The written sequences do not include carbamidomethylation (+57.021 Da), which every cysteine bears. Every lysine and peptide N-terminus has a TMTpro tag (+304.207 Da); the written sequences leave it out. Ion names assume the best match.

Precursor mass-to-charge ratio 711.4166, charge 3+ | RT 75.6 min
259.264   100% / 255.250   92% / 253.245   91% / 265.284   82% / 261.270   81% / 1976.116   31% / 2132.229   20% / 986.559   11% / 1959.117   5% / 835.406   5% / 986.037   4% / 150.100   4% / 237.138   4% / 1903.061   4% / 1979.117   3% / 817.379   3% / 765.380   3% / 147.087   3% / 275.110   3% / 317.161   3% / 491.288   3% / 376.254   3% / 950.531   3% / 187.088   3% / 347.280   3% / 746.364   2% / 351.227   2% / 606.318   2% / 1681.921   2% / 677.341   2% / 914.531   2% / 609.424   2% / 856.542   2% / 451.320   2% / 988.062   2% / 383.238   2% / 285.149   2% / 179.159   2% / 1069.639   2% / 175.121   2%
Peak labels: 451.320 -> y1, 376.254 -> b1, 491.288 -> b2, 677.341 -> b4, 835.406 -> b6, 1681.921 -> b11, 746.364 -> b5-H2O, 2132.229 -> p
Best match: ADDASAATIEKK
Chance of being right: 0.90
Modified residues: only the fixed ones
Chemical formula: C74[13C]21H161N17[15N]6O30
Mass error: -1.2 ppm
Bond coverage: 5 of 11
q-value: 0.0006
Neutral mass: 2131.228 Da

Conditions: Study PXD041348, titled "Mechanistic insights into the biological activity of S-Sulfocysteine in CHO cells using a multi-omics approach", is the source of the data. The specimen is from Cricetulus griseus. Digestion protease: trypsin. Instrument: timsTOF Pro.